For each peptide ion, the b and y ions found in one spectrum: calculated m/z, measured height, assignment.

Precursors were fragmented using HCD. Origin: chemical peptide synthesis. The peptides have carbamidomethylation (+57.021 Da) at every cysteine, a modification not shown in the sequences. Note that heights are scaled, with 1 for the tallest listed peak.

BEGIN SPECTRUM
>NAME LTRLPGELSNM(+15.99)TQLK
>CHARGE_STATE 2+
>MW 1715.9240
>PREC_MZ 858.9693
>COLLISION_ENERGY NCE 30
M/Z	RA	label
147.113	0.769	y1
260.197	0.923	y2
371.240	0.846	b3
388.255	0.231	y3
484.324	1.000	b4
489.303	0.385	y4
614.821	0.385	b11 2+
617.311	0.154	y11 2+
665.345	0.308	b12 2+
673.853	0.231	y12 2+
729.375	0.692	b13 2+
751.903	0.077	y13 2+
767.441	0.769	b7
785.917	0.539	b14 2+
837.413	0.308	y7
880.525	0.692	b8
950.498	0.231	y8
967.557	0.385	b9
1081.600	0.461	b10
1228.635	0.308	b11
1233.614	0.692	y11
1329.683	0.385	b12
1346.698	0.077	y12
1457.742	0.461	b13
1570.826	0.154	b14
END SPECTRUM

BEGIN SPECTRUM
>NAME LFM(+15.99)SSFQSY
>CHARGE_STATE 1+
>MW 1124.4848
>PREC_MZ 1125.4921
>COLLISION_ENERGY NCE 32
M/Z	RA	label
182.081	0.210	y1
261.160	0.660	b2
269.113	0.050	y2
397.172	0.180	y3
408.195	1.000	b3
495.227	0.270	b4
544.240	0.020	y4
582.259	0.240	b5
729.328	0.100	b6
857.386	0.080	b7
944.418	0.040	b8
END SPECTRUM

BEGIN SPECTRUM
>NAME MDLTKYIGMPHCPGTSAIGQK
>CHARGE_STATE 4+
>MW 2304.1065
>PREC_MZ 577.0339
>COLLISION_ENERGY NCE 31
M/Z	RA	label
147.113	0.350	y1
223.142	0.050	y4 2+
247.075	0.500	b2
275.171	0.033	y2
332.193	0.617	y3
360.159	0.133	b3
429.738	0.150	y9 2+
445.277	0.483	y4
461.206	0.083	b4
483.223	0.033	b12 3+
509.753	0.083	y10 2+
516.314	0.267	y5
578.282	0.133	y11 2+
589.301	0.033	b5
603.346	0.417	y6
626.809	0.617	y12 2+
644.315	0.050	b11 2+
649.326	0.050	y18 3+
687.020	0.117	y19 3+
704.394	0.133	y7
720.341	0.167	b20 3+
720.840	0.417	y14 2+
725.363	0.400	y20 3+
752.365	0.200	b6
761.415	0.133	y8
777.382	0.283	y15 2+
801.367	0.100	b14 2+
858.468	1.000	y9
858.913	0.283	y16 2+
865.449	0.050	b7
922.470	0.267	b8
1018.499	0.200	y10
1053.511	0.117	b9
1252.610	0.033	y12
END SPECTRUM

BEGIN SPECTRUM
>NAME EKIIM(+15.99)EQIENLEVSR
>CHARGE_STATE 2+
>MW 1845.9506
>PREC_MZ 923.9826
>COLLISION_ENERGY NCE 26
M/Z	RA	label
258.145	0.250	b2
262.151	0.500	y2
361.219	0.500	y3
371.229	1.000	b3
484.313	0.500	b4
490.262	0.250	y4
717.389	0.500	y6
846.432	0.750	y7
959.516	0.500	y8
1087.574	0.500	y9
1216.617	0.500	y10
1363.652	0.750	y11
1476.736	0.500	y12
END SPECTRUM